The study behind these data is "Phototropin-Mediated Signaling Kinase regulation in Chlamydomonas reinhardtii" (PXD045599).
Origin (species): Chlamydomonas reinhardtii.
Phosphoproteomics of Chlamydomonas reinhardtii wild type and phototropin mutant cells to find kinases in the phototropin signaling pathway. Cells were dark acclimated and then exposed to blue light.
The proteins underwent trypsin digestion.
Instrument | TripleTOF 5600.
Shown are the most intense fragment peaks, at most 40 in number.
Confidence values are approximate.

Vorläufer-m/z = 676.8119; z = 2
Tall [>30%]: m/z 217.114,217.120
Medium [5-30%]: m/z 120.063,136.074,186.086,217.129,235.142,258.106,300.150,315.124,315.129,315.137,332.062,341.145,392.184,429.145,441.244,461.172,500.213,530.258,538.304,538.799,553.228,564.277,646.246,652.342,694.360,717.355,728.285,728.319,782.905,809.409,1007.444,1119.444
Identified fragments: 120.06 y(1) | 217.12 y(2) | 186.09 b(2) | 315.13 b(3) | 646.25 b(6) | 1007.44 b(9) | 429.15 b(4)-NH3 | 728.29 b(7)-NH3 | 136.07 imm(Y)
Suggested sequence: ANEMAEVVYEPT
Assignment confidence: leaning